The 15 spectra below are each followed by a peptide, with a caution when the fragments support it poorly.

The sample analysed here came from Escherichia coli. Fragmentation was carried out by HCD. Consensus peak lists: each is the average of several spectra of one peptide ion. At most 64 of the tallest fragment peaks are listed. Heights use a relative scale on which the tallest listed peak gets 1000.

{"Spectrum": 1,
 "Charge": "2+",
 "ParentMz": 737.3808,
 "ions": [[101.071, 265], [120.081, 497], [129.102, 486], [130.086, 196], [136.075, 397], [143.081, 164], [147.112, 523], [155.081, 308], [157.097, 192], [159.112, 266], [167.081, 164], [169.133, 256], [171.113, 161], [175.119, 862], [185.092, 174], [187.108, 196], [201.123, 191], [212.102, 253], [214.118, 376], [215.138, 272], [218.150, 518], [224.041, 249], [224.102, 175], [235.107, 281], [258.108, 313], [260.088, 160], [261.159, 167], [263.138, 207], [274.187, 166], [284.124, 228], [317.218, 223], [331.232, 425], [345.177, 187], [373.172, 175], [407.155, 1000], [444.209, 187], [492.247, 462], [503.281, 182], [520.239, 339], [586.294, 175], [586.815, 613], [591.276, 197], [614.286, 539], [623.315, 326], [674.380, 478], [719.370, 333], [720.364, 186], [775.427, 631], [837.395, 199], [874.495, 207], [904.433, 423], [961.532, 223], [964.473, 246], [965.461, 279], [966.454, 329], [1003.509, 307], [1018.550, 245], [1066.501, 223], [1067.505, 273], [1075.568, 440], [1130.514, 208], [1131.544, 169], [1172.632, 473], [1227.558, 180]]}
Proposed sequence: VN[Deamidated]SPGGSVTASEVIR
How sure: 99%
Not ruled out: none close
Organism: Escherichia coli
Annotation:
m/z 175.119: y1+
m/z 187.108: a2+
m/z 212.102: int(PGG)
m/z 284.124: b3-H2O+
m/z 345.177: int(GSVT)
m/z 586.815: y12++
m/z 674.380: y6+
m/z 775.427: y7+
m/z 874.495: y8+
m/z 961.532: y9+
m/z 1018.550: y10+
m/z 1075.568: y11+
m/z 1172.632: y12+

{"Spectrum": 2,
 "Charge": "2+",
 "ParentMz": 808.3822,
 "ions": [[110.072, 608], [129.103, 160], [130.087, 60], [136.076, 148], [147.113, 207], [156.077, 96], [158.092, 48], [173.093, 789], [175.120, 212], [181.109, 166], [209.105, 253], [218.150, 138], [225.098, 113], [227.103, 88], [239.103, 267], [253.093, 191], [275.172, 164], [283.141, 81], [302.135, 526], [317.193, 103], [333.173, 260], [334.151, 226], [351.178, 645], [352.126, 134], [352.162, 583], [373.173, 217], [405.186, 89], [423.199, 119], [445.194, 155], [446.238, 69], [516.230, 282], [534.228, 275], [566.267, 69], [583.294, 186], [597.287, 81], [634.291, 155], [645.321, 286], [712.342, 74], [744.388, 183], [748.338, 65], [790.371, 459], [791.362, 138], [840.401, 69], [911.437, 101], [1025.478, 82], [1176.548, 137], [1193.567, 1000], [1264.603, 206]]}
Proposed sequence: VN[Deamidated]HAPANAQEHEAAR
How sure: 99%
Not ruled out: none close
Organism: Escherichia coli
Annotation:
m/z 110.072: Imm-H
m/z 158.092: y1-NH3+
m/z 175.120: y1+
m/z 283.141: int(PAN)
m/z 317.193: y3+
m/z 334.151: b3-H2O+
m/z 352.162: b3+
m/z 405.186: b4-H2O+
m/z 423.199: b4+
m/z 446.238: y4+
m/z 566.267: y5-NH3+
m/z 583.294: y5+
m/z 597.287: y11++
m/z 712.342: y6+
m/z 840.401: y7+
m/z 911.437: y8+
m/z 1025.478: y9+
m/z 1176.548: y11-NH3+
m/z 1193.567: y11+
m/z 1264.603: y12+

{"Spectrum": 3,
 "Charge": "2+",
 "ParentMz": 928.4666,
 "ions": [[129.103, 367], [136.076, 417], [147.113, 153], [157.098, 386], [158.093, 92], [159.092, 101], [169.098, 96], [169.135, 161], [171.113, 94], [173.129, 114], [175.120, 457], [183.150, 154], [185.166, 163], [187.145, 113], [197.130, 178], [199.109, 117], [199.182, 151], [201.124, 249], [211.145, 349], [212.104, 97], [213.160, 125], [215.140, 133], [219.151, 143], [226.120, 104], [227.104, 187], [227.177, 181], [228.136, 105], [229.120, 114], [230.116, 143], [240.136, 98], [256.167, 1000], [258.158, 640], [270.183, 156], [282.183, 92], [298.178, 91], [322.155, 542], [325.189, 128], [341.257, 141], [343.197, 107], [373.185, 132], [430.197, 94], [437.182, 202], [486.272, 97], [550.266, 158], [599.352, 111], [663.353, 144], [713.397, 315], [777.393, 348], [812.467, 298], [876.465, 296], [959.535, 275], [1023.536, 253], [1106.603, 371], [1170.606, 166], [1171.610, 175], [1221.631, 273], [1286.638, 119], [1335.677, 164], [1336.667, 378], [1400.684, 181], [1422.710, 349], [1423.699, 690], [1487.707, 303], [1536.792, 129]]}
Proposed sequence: VGVLSN[Deamidated]DFFVNLLDM[Oxidation]R
How sure: 99%
Not ruled out: none close
Organism: Escherichia coli
Annotation:
m/z 129.103: a2+
m/z 157.098: b2+
m/z 158.093: y1-NH3+
m/z 175.120: y1+
m/z 256.167: b3+
m/z 258.158: y2-CH4SO+
m/z 270.183: int(GVL)
m/z 322.155: y2+
m/z 373.185: y3-CH4SO+
m/z 437.182: y3+
m/z 486.272: y4-CH4SO+
m/z 550.266: y4+
m/z 599.352: y5-CH4SO+
m/z 663.353: y5+
m/z 713.397: y6-CH4SO+
m/z 777.393: y6+
m/z 812.467: y7-CH4SO+
m/z 876.465: y7+
m/z 959.535: y8-CH4SO+
m/z 1023.536: y8+
m/z 1106.603: y9-CH4SO+
m/z 1170.606: y9+
m/z 1171.610: y9+ 13C
m/z 1221.631: y10-CH4SO+
m/z 1336.667: y11-CH4SO+
m/z 1423.699: y12-CH4SO+
m/z 1487.707: y12+
m/z 1536.792: y13-CH4SO+

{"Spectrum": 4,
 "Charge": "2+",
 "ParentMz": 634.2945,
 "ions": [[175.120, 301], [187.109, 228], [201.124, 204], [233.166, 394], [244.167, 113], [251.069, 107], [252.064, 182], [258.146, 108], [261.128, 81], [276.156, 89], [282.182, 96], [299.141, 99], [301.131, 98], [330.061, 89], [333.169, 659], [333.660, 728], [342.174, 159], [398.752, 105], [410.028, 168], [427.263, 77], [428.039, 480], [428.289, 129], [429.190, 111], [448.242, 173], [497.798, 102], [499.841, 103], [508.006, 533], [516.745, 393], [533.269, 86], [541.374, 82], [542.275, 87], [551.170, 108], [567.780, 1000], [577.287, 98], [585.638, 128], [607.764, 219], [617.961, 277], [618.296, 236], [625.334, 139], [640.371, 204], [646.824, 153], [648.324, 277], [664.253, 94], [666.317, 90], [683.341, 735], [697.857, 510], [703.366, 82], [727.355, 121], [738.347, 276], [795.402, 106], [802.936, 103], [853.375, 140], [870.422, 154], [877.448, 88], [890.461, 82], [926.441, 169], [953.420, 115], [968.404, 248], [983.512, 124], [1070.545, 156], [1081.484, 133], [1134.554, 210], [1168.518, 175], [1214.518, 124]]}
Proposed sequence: VSLDDPEALT[Phospho]K
How sure: 90%
Not ruled out: none close
Organism: Escherichia coli
Annotation:
m/z 187.109: b2+
m/z 282.182: b3-H2O+
m/z 640.371: y6-H3PO4+
m/z 738.347: y6+
m/z 853.375: y7+
m/z 870.422: y8-H3PO4+
m/z 968.404: y8+
m/z 983.512: y9-H3PO4+
m/z 1070.545: y10-H3PO4+
m/z 1081.484: y9+
m/z 1168.518: y10+

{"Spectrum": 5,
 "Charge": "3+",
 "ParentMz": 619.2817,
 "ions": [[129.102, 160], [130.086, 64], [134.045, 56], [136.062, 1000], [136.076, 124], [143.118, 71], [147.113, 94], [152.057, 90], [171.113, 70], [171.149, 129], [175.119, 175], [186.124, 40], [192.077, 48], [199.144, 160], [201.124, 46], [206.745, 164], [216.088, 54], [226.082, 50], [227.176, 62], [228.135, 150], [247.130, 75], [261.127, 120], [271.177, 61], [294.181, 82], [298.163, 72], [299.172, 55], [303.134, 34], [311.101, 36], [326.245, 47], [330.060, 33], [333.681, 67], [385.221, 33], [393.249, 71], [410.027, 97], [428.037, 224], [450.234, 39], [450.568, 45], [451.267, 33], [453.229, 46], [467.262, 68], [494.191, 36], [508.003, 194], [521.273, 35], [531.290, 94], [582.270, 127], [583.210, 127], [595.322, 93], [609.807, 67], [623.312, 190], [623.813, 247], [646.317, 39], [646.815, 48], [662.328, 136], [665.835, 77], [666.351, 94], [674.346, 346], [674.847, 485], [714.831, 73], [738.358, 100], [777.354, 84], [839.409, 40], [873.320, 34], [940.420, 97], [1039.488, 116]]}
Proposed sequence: VAGAPAQAAGNNDLDN[Deamidated]ELD
How sure: 30%
Not ruled out: VAGAPAQAAGNN[Deamidated]DLDNELD (30%); VAGAPAQAAGN[Deamidated]NDLDNELD (30%)
Positional isomers that this scan does not fully resolve.
Organism: Escherichia coli
Annotation (first sequence):
m/z 134.045: y1+
m/z 143.118: a2+
m/z 171.113: b2+
m/z 228.135: b3+
m/z 247.130: y2+
m/z 271.177: a4+
m/z 299.172: b4+
m/z 467.262: b6+
m/z 595.322: b7+
m/z 666.351: b8+

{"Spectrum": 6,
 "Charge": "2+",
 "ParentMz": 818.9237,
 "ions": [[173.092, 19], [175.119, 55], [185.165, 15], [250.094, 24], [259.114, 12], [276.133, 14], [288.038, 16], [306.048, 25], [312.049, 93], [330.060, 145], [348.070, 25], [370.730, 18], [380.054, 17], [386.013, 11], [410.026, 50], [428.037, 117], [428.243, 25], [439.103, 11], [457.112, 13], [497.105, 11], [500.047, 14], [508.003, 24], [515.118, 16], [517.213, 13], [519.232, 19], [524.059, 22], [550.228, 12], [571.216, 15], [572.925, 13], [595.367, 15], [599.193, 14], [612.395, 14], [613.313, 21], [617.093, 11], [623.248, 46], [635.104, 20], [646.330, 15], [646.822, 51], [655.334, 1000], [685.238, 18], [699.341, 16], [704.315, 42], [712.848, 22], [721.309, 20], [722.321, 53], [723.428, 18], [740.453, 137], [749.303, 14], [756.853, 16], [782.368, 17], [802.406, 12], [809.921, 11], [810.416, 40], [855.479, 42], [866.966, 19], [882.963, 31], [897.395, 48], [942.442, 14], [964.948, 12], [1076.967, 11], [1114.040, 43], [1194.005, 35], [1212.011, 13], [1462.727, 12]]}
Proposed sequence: VIDPNQDDQPALRR
How sure: 90%
Not ruled out: none close
Organism: Escherichia coli
Annotation:
m/z 175.119: y1+
m/z 185.165: a2+
m/z 428.243: y7++
m/z 595.367: y5-NH3+
m/z 612.395: y5+
m/z 646.330: y11-H2O++
m/z 646.822: y11-NH3++
m/z 655.334: y11++
m/z 712.848: y12++
m/z 723.428: y6-NH3+
m/z 740.453: y6+
m/z 782.368: b7+
m/z 809.921: parent-H2O++
m/z 810.416: parent-NH3++
m/z 855.479: y7+
m/z 897.395: b8+
m/z 1462.727: b13+

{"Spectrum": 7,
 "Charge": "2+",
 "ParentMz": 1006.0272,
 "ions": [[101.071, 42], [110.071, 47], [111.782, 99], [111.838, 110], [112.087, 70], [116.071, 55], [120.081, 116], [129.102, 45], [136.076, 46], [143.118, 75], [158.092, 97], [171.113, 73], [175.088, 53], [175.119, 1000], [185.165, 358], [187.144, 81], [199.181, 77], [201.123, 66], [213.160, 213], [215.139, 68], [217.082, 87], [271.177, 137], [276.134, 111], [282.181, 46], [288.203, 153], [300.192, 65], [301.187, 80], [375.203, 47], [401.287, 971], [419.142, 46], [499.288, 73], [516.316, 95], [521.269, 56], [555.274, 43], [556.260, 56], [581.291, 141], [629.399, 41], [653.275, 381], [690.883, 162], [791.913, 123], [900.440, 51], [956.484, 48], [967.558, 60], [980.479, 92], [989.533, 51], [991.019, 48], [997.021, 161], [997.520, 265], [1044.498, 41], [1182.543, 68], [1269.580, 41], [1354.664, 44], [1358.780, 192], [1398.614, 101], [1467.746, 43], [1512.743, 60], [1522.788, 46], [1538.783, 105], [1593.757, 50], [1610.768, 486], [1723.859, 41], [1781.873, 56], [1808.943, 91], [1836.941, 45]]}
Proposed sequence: VLSESDFQVNQLLDILR and a sodium ion in place of a proton (+21.982 Da), position not fixed by the fragments
How sure: 99%
Not ruled out: none close
Organism: Escherichia coli
Annotation:
m/z 101.071: Imm-Q
m/z 112.087: Imm-R-NH3
m/z 120.081: Imm-F
m/z 158.092: y1-NH3+
m/z 175.119: y1+
m/z 185.165: a2+
m/z 201.123: int(LS)
m/z 213.160: b2+
m/z 271.177: y2-NH3+
m/z 276.134: int(FQ)
m/z 282.181: b3-H2O+
m/z 288.203: y2+
m/z 300.192: b3+
m/z 375.203: int(FQV)
m/z 401.287: y3+
m/z 499.288: y4-NH3+
m/z 516.316: y4+
m/z 629.399: y5+
m/z 653.275: b6+
m/z 967.558: y8-NH3+
m/z 997.021: parent-H2O++
m/z 997.520: parent-NH3++
m/z 1269.580: b11+
m/z 1358.780: y11+
m/z 1610.768: b14+
m/z 1723.859: b15+
m/z 1781.873: y15-NH3+
m/z 1808.943: a16+
m/z 1836.941: b16+

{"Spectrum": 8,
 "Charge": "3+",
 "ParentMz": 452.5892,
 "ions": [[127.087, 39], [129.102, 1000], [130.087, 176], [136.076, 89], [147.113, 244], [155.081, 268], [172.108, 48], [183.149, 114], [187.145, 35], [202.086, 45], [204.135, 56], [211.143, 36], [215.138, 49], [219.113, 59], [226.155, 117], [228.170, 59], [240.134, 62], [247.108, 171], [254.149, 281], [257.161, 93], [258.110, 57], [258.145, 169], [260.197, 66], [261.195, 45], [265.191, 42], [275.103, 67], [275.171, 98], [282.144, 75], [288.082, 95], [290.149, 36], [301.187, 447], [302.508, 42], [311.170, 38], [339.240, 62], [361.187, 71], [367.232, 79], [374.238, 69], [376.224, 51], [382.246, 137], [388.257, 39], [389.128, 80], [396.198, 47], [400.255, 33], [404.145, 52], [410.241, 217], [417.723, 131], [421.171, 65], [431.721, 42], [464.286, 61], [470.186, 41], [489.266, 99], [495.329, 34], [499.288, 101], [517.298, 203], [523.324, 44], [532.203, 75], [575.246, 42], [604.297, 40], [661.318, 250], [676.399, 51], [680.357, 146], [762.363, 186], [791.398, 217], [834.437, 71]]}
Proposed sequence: VKPGVITGDDVQK
How sure: 99%
Not ruled out: none close
Organism: Escherichia coli
Annotation:
m/z 129.102: y1-H2O+
m/z 130.087: y1-NH3+
m/z 147.113: y1+
m/z 211.143: b2-NH3+
m/z 228.170: b2+
m/z 254.149: int(PGV)
m/z 257.161: y2-H2O+
m/z 258.145: y2-NH3+
m/z 275.171: y2+
m/z 288.082: int(GDD)
m/z 367.232: int(PGVI)
m/z 374.238: y3+
m/z 382.246: b4+
m/z 389.128: int(TGDD)
m/z 464.286: b5-NH3+
m/z 489.266: y4+
m/z 604.297: y5+
m/z 661.318: y6+
m/z 762.363: y7+

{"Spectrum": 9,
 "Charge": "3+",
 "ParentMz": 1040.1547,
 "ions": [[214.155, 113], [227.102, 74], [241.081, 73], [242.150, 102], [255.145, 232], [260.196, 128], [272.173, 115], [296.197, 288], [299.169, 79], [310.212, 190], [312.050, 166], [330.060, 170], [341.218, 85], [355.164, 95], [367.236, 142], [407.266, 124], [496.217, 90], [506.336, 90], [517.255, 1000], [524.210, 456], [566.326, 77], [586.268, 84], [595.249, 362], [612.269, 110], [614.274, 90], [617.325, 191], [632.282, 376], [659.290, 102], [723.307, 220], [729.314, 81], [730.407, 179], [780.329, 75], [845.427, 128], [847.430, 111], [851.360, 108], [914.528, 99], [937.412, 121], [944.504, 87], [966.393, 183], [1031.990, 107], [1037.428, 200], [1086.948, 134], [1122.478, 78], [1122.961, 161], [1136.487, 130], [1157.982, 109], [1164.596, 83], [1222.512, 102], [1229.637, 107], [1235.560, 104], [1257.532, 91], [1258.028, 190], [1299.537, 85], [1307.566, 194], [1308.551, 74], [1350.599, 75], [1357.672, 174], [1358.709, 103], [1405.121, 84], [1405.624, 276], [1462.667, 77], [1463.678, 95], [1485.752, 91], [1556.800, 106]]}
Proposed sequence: VPLPVVAQAAPEQQEEN[Deamidated]NADNRDN[Deamidated]GGMPR
How sure: 65%
Not ruled out: VPLPVVAQAAPEQQEENNADN[Deamidated]RDN[Deamidated]GGMPR (10%); VPLPVVAQAAPEQQEENN[Deamidated]ADNRDN[Deamidated]GGMPR (10%)
Positional isomers that this scan does not fully resolve.
Annotation (first sequence):
m/z 255.145: y2-NH3+
m/z 272.173: y2+
m/z 296.197: int(PVV)
m/z 299.169: int(VAQ)
m/z 310.212: b3+
m/z 355.164: int(PEQ)
m/z 367.236: int(PVVA)
m/z 407.266: b4+
m/z 506.336: b5+
m/z 517.255: y5+
m/z 566.326: int(PVVAQA)
m/z 612.269: int(PEQQE)
m/z 632.282: y6+
m/z 659.290: y12++
m/z 1086.948: y19++
m/z 1122.478: y20++
m/z 1157.982: y21++
m/z 1235.560: b23-NH3++
m/z 1257.532: y23++
m/z 1258.028: y23++ 13C
m/z 1299.537: y12-H2O+
m/z 1405.121: y26++
m/z 1463.678: b28-H2O++

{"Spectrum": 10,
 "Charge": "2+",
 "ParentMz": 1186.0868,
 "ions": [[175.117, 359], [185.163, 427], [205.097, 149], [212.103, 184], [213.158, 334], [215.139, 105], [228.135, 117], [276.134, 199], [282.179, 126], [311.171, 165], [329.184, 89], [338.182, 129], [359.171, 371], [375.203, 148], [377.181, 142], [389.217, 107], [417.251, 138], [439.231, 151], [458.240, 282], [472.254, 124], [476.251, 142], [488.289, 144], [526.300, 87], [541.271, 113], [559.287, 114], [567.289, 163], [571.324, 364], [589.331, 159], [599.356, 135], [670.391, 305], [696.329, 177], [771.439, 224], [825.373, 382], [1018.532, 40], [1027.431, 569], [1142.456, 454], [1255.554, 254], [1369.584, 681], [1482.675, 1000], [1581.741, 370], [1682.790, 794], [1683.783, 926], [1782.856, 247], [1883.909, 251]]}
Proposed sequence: VIFGATVTVLN[Deamidated]LDSDEEQTYR
How sure: 99%
Not ruled out: none close
Organism: Escherichia coli
Annotation:
m/z 175.117: y1+
m/z 185.163: a2+
m/z 205.097: int(FG)
m/z 213.158: b2+
m/z 276.134: int(FGA)
m/z 329.184: int(GATV)
m/z 338.182: y2+
m/z 377.181: int(FGAT)
m/z 389.217: int(IFGA)
m/z 417.251: b4+
m/z 439.231: y3+
m/z 488.289: b5+
m/z 567.289: y4+
m/z 571.324: b6-H2O+
m/z 589.331: b6+
m/z 670.391: b7-H2O+
m/z 696.329: y5+
m/z 771.439: b8-H2O+
m/z 825.373: y6+
m/z 1027.431: y8+
m/z 1142.456: y9+
m/z 1255.554: y10+
m/z 1683.783: y14+
m/z 1782.856: y15+
m/z 1883.909: y16+

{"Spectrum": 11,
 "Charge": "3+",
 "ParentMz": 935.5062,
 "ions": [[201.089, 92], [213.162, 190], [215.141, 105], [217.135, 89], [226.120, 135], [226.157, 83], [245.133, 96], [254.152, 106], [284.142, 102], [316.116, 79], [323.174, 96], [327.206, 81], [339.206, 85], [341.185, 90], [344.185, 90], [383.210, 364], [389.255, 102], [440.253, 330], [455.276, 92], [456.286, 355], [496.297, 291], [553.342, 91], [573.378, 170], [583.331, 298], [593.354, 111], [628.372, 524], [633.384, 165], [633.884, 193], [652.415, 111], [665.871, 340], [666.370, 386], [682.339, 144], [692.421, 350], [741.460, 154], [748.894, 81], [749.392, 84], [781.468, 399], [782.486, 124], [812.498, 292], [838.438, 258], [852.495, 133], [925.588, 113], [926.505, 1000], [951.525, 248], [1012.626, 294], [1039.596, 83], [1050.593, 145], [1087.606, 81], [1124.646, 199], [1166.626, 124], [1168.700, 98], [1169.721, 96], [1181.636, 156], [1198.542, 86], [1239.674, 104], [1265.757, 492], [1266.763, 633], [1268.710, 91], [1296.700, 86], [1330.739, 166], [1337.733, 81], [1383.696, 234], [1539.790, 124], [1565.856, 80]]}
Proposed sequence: VLNN[Deamidated]GDLGENKGVN[Deamidated]LPGVSIALPALAEK
How sure: 50%
Not ruled out: VLNN[Deamidated]GDLGEN[Deamidated]KGVNLPGVSIALPALAEK (35%)
Positional isomers that this scan does not fully resolve.
Organism: Escherichia coli
Annotation (first sequence):
m/z 213.162: b2+
m/z 254.152: int(PGV)
m/z 327.206: b3+
m/z 341.185: int(PGVS)
m/z 628.372: y6+
m/z 633.384: y13++
m/z 633.884: y13++ 13C
m/z 741.460: y7+
m/z 812.498: y8+
m/z 838.438: b17-H2O++
m/z 925.588: y9+
m/z 1012.626: y10+
m/z 1039.596: y21++
m/z 1087.606: y22-NH3++
m/z 1168.700: y12+
m/z 1169.721: y12+ 13C
m/z 1239.674: y25++
m/z 1265.757: y13+
m/z 1266.763: y13+ 13C
m/z 1296.700: y26++
m/z 1539.790: b15+

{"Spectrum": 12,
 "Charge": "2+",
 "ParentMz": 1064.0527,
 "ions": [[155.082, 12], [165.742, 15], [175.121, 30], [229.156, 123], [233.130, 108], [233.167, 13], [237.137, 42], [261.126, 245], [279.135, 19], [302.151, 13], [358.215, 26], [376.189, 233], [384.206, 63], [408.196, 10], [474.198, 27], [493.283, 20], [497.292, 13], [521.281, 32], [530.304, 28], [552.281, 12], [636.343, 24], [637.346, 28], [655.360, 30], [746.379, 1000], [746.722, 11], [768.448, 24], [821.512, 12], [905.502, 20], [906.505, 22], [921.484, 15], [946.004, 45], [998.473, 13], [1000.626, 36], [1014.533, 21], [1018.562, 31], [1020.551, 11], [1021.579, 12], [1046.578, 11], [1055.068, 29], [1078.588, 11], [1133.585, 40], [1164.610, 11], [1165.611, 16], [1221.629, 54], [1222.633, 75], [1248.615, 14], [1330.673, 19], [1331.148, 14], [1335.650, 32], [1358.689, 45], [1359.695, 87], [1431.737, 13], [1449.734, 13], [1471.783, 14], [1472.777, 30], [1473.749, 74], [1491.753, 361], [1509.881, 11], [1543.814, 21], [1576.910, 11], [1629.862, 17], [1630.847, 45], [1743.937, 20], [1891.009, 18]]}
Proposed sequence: VHFISALHGSGVGN[Deamidated]LFESVR
How sure: 99%
Not ruled out: none close
Organism: Escherichia coli
Annotation:
m/z 175.121: y1+
m/z 237.137: b2+
m/z 376.189: int(N[Deamidated]LF)
m/z 384.206: b3+
m/z 497.292: b4+
m/z 637.346: y5+
m/z 655.360: b6+
m/z 768.448: b7+
m/z 905.502: b8+
m/z 906.505: b8+ 13C
m/z 946.004: y18++
m/z 1014.533: y19++
m/z 1021.579: y9+
m/z 1055.068: parent-H2O++
m/z 1078.588: y10+
m/z 1165.611: y11+
m/z 1222.633: y12+
m/z 1359.695: y13+
m/z 1472.777: y14+
m/z 1473.749: b15-NH3+
m/z 1543.814: y15+
m/z 1630.847: y16+
m/z 1743.937: y17+
m/z 1891.009: y18+

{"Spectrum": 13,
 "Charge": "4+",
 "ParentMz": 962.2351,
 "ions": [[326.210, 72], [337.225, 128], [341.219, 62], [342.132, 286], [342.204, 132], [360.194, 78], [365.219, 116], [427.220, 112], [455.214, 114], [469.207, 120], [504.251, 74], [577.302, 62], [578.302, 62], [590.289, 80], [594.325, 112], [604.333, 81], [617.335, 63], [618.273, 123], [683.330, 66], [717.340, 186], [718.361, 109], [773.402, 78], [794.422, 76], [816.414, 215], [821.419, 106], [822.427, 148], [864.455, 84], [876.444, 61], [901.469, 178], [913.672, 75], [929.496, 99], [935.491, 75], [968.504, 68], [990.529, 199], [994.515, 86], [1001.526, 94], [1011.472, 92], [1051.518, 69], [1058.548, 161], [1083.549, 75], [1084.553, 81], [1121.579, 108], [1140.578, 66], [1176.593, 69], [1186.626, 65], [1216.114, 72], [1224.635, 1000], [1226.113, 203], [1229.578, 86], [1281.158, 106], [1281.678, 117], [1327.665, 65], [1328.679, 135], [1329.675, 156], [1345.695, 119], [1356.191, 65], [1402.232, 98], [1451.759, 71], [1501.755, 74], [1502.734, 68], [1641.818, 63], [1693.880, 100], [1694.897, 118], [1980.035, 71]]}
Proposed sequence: VLQAADFVYQDSQLGWWHIGLGVFN[Deamidated]VGAAYIHNR
How sure: 75%
Not ruled out: VLQAADFVYQDSQLGWWHIGLGVFNVGAAYIHN[Deamidated]R (10%)
Positional isomers that this scan does not fully resolve.
Organism: Escherichia coli
Annotation (first sequence):
m/z 341.219: b3+
m/z 773.402: y6+
m/z 794.422: y21+++
m/z 901.469: y8+
m/z 990.529: b9-NH3+
m/z 1001.526: y26+++
m/z 1083.549: y28+++
m/z 1186.626: b32+++
m/z 1224.635: b33+++
m/z 1356.191: y24++
m/z 1501.755: b27++

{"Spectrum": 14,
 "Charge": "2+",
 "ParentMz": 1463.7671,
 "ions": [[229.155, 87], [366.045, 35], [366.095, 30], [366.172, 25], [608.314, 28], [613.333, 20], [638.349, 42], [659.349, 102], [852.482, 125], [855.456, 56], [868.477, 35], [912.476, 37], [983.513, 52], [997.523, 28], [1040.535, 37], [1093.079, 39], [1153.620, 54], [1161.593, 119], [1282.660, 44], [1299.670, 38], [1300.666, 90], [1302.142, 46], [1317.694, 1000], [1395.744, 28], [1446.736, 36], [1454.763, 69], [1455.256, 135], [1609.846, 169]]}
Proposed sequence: VAASQGVELGAGIEIVDPEVVRENYVGR
How sure: 90%
Not ruled out: none close
Annotation:
m/z 608.314: y5+
m/z 613.333: b7+
m/z 855.456: b9+
m/z 912.476: b10+
m/z 983.513: b11+
m/z 1040.535: b12+
m/z 1093.079: y20++
m/z 1153.620: b13+
m/z 1282.660: b14+
m/z 1299.670: y24++
m/z 1300.666: y11-NH3+
m/z 1317.694: y11+
m/z 1395.744: b15+
m/z 1454.763: parent-H2O++
m/z 1455.256: parent-NH3++
m/z 1609.846: b17+

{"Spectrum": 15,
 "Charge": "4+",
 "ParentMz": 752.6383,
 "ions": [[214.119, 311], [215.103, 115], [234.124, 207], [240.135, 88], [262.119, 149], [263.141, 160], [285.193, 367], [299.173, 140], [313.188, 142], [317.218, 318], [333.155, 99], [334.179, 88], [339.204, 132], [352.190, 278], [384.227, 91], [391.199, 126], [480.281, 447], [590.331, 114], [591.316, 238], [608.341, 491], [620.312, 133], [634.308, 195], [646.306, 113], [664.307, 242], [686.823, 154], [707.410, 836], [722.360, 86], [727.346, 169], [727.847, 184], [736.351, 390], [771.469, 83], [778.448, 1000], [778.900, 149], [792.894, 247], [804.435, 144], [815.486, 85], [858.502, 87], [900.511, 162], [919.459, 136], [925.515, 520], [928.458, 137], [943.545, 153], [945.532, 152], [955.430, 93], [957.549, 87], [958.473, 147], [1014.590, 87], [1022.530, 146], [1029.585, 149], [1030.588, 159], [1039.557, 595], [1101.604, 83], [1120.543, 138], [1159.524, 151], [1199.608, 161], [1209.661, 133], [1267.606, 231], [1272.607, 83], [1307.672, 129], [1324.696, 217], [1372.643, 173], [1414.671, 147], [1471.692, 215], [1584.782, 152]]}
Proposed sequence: VGGVATYRN[Deamidated]SNFFGLVDGLNFAVQYLGK
How sure: 75%
Not ruled out: VGGVATYRNSN[Deamidated]FFGLVDGLNFAVQYLGK (25%)
Positional isomers that this scan does not fully resolve.
Organism: Escherichia coli
Annotation (first sequence):
m/z 214.119: b3+
m/z 215.103: int(VD)
m/z 234.124: int(NF-CO)
m/z 262.119: int(NF)
m/z 285.193: a4+
m/z 299.173: int(AVQ)
m/z 313.188: b4+
m/z 317.218: y3+
m/z 333.155: int(NFA)
m/z 334.179: int(YLG)
m/z 384.227: b5+
m/z 391.199: int(VQY)
m/z 480.281: y4+
m/z 591.316: y5-NH3+
m/z 608.341: y5+
m/z 634.308: b12++
m/z 707.410: y6+
m/z 727.346: b14-H2O++
m/z 727.847: b14-H2O++ 13C
m/z 736.351: b14++
m/z 778.448: y7+
m/z 792.894: b15++
m/z 804.435: b8+
m/z 919.459: b9+
m/z 925.515: y8+
m/z 928.458: b18++
m/z 1022.530: y9-NH3+
m/z 1039.557: y9+
m/z 1120.543: b11+
m/z 1209.661: y11+
m/z 1267.606: b12+
m/z 1307.672: y12-NH3+
m/z 1324.696: y12+
m/z 1414.671: b13+
m/z 1471.692: b14+
m/z 1584.782: b15+